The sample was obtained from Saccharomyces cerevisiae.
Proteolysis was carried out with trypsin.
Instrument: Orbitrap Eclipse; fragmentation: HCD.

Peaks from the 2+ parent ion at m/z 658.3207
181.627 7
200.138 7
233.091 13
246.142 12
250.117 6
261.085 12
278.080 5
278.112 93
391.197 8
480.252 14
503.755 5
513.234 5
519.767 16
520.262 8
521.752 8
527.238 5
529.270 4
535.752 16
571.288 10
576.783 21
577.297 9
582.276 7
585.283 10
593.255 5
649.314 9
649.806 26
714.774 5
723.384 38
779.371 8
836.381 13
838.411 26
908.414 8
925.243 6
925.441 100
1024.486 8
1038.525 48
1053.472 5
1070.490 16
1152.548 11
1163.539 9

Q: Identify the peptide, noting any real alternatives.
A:
1. YNISDSRPHVQ [0.99]

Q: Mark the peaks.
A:
246.142 y2
480.252 y4
723.384 y6
838.411 y7
925.441 y8
1038.525 y9
519.767 y9^2
576.783 y10^2
278.112 b2
391.197 b3
593.255 b5
836.381 b7
1070.490 b9
535.752 b9^2
585.283 b10^2
908.414 y8-NH3
261.085 b2-NH3
1053.472 b9-NH3
527.238 b9-NH3^2
250.117 a2
649.314 prec-H2O^2
649.806 prec-NH3^2

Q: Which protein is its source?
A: Phospholipid-transporting ATPase DRS2 (DRS2, P39524), residues 1244 to 1254.

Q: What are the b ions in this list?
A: b2, b3, b5, b7, b9 and b10.

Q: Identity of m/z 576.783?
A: At m/z 576.783: y10^2, corresponding to the last 10 residues (NISDSRPHVQ), charge 2+.

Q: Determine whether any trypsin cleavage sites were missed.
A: No missed cleavages.